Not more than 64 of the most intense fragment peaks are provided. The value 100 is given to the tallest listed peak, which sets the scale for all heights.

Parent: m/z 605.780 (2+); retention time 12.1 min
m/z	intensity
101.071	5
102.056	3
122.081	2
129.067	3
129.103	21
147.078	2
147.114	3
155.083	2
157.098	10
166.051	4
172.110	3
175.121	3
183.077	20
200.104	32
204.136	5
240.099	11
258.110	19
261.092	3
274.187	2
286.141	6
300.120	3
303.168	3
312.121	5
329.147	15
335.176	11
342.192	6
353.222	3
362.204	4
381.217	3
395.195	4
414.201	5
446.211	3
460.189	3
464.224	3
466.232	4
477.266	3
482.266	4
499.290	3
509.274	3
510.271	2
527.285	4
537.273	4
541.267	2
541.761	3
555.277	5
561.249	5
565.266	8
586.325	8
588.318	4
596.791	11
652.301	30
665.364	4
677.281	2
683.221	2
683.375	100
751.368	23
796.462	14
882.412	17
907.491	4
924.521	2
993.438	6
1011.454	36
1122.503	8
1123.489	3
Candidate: AQEMVSTEMGK - 0.99
Modified residues: none
Formula: C48H83N13O19S2
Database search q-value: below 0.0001
From protein: Nucleoid-associated protein DEACI_0491 (DEACI_0491, A0A8S0XUY3)
Neutral mass: 1209.545 Da
Order taken from the database: A1-Q2
Ions assigned:
101.071  immonium Q
102.056  immonium E
129.103  y1-18
147.114  y1
172.110  a2
183.077  b2-17
200.104  b2
204.136  y2
240.099  int QE-18
258.110  int QE
261.092  int EM
312.121  b3-17
329.147  b3
335.176  y3
446.211  y4-18
460.189  b4
464.224  y4
561.249  y10-18^2
565.266  y5
652.301  y6
751.368  y7
882.412  y8
993.438  y9-18
1011.454  y9
Another precursor seems to contribute: GVEQLPPAEAAK, charge 2, m/z 605.33; its peaks: b2 157.098, b3 286.141, b4 414.201, b5 527.285, y6 586.325, y7 683.375, y8 796.462, y9 924.521

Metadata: Derived from Acididesulfobacillus acetoxydans. The sample: strain: DSM 29876; material: cells; medium: anoxic basal medium with glycerol and yeast extract; time: mid-exponential phase; treatment: nitrate as electron acceptor (20 mM nitrate). The protein sample was treated with trypsin for digestion. The fragmentation method was HCD, and the measurements were made on Orbitrap Exploris 480.